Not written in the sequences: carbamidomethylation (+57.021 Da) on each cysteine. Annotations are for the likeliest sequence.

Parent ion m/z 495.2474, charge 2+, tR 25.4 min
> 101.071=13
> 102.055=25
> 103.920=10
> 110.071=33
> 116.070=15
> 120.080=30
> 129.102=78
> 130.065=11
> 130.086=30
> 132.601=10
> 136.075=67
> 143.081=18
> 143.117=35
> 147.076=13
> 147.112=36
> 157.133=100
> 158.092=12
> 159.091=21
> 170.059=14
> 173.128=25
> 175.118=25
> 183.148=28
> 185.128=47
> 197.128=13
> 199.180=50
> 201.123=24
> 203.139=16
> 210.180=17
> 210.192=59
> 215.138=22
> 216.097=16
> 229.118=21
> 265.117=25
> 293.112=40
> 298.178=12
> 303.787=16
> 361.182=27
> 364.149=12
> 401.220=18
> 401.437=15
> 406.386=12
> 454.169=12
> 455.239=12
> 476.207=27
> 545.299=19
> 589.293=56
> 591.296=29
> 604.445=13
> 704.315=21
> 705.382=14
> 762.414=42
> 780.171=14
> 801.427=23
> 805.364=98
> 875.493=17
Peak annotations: y1 at 175.118, y3 at 361.182, y4 at 476.207, y5 at 589.293, y6 at 704.315, y7 at 805.364, b2 at 185.128, y1-NH3 at 158.092, a2 at 157.133, imm E at 102.055
ID: AITDLDEGR
Est. probability: 99%
Elemental formula: C40H68N12O17
Precursor mass error: -2.3 ppm
Backbone bonds with an ion: 6 of 8

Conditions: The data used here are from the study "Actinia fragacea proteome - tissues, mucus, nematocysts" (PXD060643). This sample is of Actinia fragacea origin. Sample details: extract: SDT buffer protein extract, trypsin digest. enzyme=trypsin. For these measurements the instrument was Q Exactive HF and fragmentation was done by HCD.